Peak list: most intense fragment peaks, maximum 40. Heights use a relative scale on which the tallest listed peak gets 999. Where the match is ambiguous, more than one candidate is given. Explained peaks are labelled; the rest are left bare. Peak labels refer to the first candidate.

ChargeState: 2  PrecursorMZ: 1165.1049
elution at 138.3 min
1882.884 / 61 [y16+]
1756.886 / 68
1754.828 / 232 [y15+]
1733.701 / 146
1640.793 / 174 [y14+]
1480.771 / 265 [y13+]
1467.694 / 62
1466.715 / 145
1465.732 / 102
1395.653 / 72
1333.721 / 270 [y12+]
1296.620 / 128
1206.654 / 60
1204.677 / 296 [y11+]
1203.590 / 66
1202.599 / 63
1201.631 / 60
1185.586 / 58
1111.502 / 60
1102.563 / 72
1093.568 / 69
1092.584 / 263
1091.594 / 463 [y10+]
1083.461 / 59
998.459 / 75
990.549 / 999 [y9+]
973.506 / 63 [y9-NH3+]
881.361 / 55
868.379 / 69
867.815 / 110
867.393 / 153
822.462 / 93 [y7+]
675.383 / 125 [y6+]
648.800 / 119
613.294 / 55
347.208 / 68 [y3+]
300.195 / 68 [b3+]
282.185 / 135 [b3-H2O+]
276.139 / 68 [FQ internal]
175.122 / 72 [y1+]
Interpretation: VSLFQNC[Carbamidomethyl]FELTPAFSQLTAR
Estimated confidence: 99%
Modified residues: carbamidomethylation on C7
Molecular formula: C105H161N27O31S
Calculated mass: 2328.1573 Da
Mass error: +16.3 ppm
Matched intensity: 61%
Bonds covered: 13 of 19
Observed mass: 2328.195 Da
Order taken from the database: V1-L3, P12-A13, S15-L17, T18-A19

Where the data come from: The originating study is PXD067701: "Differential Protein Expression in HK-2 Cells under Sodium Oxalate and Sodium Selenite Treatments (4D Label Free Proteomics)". Source species: Homo sapiens. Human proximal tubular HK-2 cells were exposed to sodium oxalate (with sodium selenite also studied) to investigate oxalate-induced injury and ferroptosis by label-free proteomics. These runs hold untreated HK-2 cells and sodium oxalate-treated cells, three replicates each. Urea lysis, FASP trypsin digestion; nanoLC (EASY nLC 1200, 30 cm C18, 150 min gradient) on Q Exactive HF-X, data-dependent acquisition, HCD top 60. Recorded for this sample: strain: HK-2; material: cells. Digestion was done with trypsin. Fragmented using HCD.